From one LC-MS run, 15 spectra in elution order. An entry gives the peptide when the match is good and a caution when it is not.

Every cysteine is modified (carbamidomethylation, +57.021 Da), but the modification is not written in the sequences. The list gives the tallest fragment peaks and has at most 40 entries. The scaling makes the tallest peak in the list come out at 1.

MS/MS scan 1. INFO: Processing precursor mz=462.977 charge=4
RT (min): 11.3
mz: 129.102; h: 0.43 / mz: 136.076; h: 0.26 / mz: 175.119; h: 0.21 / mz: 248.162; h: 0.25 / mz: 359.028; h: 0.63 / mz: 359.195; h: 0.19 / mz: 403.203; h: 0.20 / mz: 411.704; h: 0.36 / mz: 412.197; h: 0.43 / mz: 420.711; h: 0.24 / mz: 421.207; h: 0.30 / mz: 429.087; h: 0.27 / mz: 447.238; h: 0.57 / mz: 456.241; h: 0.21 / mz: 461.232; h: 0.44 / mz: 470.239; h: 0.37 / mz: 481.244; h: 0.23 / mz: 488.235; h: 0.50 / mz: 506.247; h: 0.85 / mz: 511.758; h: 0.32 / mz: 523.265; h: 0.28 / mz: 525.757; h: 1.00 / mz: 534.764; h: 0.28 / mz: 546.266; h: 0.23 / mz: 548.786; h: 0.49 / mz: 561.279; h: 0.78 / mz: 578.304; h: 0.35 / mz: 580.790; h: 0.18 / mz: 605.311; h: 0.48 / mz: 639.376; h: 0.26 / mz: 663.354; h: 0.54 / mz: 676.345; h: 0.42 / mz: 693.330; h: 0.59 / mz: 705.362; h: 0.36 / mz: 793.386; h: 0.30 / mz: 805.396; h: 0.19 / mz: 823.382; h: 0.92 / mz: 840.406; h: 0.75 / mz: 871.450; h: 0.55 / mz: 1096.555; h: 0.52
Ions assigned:
- 175.12: y1 +R
- 403.20: y3 +NN
- 663.35: y5 +FI
- 871.45: y7 +AH
- 1096.56: y9 +PQ
- 548.79: y9^2
Candidate: TEFTHHPQAHFINNR (prob. 0.90)
Chemical formula: C82H117N27O23; Calculated monoisotopic mass: 1847.8816 Da; Bond coverage: 5 of 14; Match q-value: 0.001

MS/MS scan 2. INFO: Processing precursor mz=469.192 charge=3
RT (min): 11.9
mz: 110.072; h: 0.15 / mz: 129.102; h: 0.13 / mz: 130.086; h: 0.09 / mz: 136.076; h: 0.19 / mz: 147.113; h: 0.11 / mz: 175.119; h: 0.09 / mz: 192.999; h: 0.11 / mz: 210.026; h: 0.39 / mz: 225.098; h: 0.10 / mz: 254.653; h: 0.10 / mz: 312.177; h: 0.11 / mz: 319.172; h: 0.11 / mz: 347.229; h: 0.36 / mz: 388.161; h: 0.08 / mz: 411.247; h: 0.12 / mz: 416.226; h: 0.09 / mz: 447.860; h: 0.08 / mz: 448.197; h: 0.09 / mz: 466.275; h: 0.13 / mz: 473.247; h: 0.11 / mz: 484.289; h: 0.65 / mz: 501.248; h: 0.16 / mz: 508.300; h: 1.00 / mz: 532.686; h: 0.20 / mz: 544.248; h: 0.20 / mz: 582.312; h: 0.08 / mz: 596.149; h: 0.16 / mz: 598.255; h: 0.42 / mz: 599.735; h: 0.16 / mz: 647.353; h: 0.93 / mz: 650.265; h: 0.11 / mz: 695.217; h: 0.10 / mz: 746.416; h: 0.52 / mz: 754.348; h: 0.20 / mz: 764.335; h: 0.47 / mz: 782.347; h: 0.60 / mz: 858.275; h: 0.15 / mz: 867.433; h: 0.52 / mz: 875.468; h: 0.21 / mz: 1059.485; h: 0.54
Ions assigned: no assignments
Candidate: unidentified

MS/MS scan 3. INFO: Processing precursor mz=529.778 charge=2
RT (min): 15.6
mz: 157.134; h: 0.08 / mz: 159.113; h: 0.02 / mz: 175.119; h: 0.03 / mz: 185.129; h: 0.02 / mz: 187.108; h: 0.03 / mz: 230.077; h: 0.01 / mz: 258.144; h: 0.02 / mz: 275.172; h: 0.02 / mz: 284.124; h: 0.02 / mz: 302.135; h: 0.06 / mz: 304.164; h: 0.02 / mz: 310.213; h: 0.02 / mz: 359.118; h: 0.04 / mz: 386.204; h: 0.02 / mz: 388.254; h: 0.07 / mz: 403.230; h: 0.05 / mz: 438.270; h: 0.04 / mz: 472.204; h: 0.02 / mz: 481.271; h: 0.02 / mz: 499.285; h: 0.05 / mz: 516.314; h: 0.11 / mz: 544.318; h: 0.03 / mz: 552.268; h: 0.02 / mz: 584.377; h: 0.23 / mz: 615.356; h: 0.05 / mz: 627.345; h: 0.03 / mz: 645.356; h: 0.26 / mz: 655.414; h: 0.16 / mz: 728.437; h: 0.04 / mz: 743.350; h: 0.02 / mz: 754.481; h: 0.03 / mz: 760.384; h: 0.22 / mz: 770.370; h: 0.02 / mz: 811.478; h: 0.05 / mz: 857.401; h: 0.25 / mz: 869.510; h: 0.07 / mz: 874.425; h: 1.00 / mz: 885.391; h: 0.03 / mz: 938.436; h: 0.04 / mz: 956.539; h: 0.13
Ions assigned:
- 175.12: y1 +R
- 304.16: y2 +E
- 403.23: y3 +V
- 516.31: y4 +L
- 645.36: y5 +E
- 760.38: y6 +D
- 874.43: y7 +N
- 185.13: b2 +AI
- 386.20: y3-NH3
- 499.29: y4-NH3
- 627.35: y5-H2O
- 743.35: y6-NH3
- 857.40: y7-NH3
- 157.13: a2
- 230.08: internal-ND
- 359.12: internal-NDE
- 472.20: internal-INDE
Candidate: AINDELVER (prob. 0.99)
Chemical formula: C44H75N13O17; Calculated monoisotopic mass: 1057.5404 Da; Bond coverage: 7 of 8; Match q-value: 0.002
Looks chimeric with: VSDVAPVLQK (2+, m/z 528.31): b2 187.11, y2 275.17, b3 302.14, y3 388.25, y5 584.38, y6 655.41, y7 754.48, y8 869.51, y9 956.54

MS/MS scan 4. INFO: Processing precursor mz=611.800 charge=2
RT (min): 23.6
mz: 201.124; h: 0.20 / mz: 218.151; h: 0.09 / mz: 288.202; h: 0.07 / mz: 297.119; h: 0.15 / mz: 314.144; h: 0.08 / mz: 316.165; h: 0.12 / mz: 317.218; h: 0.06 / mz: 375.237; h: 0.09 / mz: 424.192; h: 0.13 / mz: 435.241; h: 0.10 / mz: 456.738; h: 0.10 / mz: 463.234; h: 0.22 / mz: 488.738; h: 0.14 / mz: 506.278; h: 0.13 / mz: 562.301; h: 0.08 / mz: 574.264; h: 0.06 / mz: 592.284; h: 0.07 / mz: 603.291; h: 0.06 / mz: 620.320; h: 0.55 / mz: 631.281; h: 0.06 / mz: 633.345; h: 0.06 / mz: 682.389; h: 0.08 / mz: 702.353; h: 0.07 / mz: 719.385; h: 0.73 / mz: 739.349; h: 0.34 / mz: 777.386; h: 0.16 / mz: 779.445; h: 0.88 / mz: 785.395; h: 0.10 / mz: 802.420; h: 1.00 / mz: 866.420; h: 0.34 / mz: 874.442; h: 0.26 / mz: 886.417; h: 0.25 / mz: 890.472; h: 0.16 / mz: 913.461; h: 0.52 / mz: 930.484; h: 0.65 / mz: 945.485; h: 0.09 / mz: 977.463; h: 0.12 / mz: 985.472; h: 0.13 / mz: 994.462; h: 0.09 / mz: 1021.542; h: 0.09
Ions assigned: no assignments
Candidate: unassigned

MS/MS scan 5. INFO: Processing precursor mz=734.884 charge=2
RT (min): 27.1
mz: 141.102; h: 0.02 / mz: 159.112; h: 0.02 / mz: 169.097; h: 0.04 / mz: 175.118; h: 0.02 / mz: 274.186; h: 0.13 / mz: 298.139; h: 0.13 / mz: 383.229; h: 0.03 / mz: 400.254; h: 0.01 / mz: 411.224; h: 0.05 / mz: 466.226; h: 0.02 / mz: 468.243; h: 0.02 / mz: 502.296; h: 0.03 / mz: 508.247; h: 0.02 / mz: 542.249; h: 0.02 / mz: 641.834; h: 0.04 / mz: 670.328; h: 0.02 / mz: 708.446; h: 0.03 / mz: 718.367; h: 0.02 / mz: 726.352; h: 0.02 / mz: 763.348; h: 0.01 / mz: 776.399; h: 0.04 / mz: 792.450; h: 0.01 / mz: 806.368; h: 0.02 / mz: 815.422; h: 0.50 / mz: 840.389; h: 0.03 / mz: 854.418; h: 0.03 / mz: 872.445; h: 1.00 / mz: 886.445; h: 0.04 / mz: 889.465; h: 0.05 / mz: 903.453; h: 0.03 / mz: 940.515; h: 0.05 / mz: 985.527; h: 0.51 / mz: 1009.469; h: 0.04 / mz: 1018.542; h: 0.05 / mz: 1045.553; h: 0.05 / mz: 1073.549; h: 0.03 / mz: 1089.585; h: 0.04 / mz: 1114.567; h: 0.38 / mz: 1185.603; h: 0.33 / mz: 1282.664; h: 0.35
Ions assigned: no assignments
Candidate: unassigned

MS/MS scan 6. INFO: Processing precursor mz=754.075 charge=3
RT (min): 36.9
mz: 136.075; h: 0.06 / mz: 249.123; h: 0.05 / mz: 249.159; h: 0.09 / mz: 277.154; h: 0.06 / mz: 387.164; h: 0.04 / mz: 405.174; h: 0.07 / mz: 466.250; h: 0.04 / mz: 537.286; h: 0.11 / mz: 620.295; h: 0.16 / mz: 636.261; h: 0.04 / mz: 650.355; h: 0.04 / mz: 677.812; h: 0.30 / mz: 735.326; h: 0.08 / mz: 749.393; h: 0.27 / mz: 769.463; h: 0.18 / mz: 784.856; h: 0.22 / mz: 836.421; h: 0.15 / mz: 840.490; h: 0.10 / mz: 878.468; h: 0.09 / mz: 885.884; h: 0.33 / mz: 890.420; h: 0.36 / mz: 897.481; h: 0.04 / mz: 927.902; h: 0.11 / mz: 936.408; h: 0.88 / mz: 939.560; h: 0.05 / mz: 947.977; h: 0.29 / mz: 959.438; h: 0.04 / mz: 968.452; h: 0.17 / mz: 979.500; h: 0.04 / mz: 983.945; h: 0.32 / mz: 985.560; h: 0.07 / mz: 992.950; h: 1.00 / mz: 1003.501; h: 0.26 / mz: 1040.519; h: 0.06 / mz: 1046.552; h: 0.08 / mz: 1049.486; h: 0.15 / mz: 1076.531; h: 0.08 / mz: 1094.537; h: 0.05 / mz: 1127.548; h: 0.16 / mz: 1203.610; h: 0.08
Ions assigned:
- 769.46: y7
- 840.49: y8 +A
- 939.56: y9 +V
- 537.29: b5
- 650.36: b6 +L
- 878.47: b8 +VE
- 1094.54: b10 +ES
- 1076.53: b10-H2O
Candidate: LASHQLVEESVQVAPVDGILR (prob. 0.90)
Chemical formula: C99H166N28O32; Calculated monoisotopic mass: 2259.2223 Da; Bond coverage: 7 of 20; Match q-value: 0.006

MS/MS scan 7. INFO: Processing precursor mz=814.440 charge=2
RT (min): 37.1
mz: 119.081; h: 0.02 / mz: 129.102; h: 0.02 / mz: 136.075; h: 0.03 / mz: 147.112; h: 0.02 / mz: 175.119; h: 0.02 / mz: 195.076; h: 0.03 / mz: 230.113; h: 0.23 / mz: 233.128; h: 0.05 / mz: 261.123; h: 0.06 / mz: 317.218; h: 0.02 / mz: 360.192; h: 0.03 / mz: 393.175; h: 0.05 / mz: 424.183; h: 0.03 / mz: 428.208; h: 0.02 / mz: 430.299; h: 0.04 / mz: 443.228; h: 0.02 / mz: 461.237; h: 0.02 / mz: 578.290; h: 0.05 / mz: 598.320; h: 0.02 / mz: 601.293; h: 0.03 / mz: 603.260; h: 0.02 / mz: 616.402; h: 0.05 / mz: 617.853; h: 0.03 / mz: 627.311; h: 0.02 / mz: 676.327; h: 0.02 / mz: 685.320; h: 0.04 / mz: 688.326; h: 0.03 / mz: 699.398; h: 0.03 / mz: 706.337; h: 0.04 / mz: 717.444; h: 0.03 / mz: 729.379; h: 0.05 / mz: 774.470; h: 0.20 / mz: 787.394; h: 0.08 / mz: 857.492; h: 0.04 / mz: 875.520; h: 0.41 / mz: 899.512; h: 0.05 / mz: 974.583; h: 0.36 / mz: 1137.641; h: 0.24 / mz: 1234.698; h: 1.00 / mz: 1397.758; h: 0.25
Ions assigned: no assignments
Candidate: not identified

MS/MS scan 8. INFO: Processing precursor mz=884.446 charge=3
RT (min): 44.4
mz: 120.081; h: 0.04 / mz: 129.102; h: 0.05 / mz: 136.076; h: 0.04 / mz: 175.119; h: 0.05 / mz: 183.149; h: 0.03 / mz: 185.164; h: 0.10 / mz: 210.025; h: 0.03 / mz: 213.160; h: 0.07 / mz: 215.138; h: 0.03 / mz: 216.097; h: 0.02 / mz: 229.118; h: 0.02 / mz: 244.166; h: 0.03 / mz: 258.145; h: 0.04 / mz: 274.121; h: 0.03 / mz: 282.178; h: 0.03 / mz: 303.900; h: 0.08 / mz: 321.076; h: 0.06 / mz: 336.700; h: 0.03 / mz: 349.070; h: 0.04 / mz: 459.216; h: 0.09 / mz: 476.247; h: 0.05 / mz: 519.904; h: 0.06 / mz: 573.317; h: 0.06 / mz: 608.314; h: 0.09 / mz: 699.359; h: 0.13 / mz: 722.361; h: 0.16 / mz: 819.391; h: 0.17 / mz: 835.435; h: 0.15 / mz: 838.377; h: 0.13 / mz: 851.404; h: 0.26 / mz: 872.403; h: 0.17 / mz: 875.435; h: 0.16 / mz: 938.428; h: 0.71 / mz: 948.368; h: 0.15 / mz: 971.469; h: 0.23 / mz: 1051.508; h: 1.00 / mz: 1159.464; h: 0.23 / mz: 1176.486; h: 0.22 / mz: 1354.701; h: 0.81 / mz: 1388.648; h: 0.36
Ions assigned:
- 175.12: y1 +R
- 608.31: y5
- 722.36: y6 +N
- 851.40: y7 +E
- 938.43: y8 +S
- 1051.51: y9 +L
- 213.16: b2 +LV
- 1388.65: b12
- 185.16: a2
- 215.14: internal-TL
- 229.12: internal-LD
- 136.08: immonium Y
Candidate: LVAESMQYHTLDLVLSENYAQAR (prob. 0.90)
Chemical formula: C116H183N31O38S; Calculated monoisotopic mass: 2650.3061 Da; Bond coverage: 8 of 22; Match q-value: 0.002

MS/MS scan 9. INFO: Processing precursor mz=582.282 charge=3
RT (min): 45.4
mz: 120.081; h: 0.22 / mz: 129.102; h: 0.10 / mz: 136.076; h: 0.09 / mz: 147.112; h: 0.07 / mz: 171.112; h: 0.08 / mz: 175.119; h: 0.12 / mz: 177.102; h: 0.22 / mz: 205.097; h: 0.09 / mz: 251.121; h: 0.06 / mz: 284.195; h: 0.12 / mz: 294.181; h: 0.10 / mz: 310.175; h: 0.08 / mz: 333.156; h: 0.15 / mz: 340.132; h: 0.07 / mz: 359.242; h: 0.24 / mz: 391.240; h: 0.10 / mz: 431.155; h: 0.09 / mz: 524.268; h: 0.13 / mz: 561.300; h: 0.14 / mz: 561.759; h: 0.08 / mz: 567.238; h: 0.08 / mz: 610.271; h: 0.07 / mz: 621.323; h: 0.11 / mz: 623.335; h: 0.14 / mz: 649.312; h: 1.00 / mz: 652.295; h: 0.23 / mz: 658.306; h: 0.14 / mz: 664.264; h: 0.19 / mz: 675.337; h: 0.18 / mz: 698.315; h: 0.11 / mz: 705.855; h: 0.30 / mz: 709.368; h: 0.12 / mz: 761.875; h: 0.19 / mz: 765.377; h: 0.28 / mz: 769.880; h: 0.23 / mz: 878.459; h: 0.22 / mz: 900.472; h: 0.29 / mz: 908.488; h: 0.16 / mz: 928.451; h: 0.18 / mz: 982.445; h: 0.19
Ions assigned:
- 175.12: y1 +R
- 561.30: y5
- 765.38: y7 +GF
- 878.46: y8 +L
- 649.31: b12^2
- 120.08: immonium F
- 136.08: immonium Y
Candidate: GSNSDYRSLGFLSADR (prob. 0.60)

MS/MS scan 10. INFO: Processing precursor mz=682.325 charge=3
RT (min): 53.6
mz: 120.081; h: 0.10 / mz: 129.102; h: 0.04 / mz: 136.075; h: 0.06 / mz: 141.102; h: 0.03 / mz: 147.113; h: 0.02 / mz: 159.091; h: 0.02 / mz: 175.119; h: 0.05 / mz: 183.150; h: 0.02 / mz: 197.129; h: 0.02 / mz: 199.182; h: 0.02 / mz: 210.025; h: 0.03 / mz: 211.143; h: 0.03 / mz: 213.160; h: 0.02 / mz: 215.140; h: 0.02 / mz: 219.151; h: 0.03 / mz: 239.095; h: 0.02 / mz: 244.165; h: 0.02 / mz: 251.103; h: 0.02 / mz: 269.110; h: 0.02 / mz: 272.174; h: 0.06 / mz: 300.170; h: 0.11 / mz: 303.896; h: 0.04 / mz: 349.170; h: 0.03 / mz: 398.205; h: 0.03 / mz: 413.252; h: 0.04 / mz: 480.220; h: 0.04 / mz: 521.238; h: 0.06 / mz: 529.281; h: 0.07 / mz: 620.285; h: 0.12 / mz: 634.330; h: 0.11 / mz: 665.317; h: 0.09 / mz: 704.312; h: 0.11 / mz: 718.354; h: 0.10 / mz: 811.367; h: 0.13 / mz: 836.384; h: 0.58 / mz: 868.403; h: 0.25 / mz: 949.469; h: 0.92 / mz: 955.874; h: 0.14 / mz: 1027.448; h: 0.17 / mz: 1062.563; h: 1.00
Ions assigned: no assignments
Candidate: none found

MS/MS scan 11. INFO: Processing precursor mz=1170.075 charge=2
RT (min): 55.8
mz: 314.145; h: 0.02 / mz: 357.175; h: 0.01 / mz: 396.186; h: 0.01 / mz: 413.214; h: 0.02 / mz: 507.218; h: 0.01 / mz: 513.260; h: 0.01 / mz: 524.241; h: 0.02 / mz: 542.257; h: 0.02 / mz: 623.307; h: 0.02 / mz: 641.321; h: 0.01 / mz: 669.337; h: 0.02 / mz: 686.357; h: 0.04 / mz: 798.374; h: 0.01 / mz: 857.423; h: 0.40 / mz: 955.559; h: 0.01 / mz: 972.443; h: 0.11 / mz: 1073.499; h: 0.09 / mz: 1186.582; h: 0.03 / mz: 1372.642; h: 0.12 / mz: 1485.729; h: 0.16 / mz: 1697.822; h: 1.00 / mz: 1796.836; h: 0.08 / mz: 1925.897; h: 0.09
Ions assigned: no assignments
Candidate: unassigned
Some peaks fit a peptide that may have been co-isolated: GQQVEVPDIWLTDGNPWEVR (2+, m/z 1169.58): b3 314.15, b4 413.21, b5 542.26, b6 641.32, y7 857.42, y9 1073.50, y10 1186.58, y14 1697.82

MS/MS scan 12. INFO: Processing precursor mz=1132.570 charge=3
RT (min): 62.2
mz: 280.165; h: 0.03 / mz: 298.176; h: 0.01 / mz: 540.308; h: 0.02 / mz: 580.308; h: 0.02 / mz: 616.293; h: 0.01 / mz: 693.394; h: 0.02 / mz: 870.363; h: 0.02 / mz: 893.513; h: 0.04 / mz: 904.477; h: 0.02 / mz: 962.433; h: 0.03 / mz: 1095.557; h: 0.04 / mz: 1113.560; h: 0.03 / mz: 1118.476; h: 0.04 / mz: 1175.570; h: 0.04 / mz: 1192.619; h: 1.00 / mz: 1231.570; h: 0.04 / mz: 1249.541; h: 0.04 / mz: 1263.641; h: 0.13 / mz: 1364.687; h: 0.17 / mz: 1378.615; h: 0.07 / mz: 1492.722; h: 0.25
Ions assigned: no assignments
Candidate: no peptide assigned

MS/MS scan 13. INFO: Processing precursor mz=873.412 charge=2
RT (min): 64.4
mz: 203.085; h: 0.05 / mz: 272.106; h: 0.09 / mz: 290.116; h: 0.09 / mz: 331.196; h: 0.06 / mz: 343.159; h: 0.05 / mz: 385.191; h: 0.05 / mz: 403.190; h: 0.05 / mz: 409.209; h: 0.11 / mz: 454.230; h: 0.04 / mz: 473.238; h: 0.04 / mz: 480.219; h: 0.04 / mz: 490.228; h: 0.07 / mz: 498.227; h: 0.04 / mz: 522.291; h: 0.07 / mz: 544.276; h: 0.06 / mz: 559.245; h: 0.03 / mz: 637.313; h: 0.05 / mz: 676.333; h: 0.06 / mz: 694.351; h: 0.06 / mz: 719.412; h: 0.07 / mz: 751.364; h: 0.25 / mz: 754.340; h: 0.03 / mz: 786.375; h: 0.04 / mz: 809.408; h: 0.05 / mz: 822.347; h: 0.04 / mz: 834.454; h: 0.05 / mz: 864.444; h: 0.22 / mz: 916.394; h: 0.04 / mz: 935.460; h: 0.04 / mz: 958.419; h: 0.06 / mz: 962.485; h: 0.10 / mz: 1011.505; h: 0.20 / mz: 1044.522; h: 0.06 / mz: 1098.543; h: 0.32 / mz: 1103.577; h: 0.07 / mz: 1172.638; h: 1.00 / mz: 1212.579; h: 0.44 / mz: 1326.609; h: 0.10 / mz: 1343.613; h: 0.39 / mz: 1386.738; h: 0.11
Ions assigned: no assignments
Candidate: unknown

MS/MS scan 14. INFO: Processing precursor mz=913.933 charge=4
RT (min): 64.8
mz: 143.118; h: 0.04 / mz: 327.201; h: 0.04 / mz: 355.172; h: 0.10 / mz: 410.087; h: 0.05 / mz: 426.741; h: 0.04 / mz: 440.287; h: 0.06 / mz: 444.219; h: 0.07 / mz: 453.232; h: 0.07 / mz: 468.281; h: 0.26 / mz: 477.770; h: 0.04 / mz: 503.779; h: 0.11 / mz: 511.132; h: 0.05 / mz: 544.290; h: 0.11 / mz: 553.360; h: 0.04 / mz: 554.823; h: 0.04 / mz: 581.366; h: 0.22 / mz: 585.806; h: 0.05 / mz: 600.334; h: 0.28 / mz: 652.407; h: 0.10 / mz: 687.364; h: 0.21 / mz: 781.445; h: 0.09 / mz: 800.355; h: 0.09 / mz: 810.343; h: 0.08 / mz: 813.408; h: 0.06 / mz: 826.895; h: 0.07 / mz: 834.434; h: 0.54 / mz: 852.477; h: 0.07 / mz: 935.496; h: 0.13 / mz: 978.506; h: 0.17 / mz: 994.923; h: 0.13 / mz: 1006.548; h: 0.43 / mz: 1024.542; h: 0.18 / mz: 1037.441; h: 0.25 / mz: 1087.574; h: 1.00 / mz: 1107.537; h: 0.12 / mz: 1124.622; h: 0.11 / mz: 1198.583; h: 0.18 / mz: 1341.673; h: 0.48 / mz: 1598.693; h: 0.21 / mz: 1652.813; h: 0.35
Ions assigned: no assignments
Candidate: not identified

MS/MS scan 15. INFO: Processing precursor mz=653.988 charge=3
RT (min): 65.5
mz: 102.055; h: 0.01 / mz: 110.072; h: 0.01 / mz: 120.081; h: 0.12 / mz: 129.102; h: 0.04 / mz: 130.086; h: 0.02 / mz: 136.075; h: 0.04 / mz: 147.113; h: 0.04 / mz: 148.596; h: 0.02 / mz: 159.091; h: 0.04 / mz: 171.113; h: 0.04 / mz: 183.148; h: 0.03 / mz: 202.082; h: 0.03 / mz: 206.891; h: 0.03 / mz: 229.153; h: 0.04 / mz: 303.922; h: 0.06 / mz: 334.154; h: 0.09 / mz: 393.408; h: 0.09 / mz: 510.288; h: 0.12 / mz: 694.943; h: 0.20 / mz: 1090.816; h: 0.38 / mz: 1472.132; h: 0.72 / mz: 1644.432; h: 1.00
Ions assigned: no assignments
Candidate: unidentified

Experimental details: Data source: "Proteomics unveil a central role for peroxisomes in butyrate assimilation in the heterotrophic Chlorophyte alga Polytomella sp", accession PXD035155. Organism(s): Polytomella sp. SAG 198.80. Sample conditions: strain: SAG 198.80; material: cells; medium: HBP medium with butyrate (1 gC/L); time: exponential growth phase. Proteolytic enzyme: trypsin. Acquisition was done on Q Exactive HF.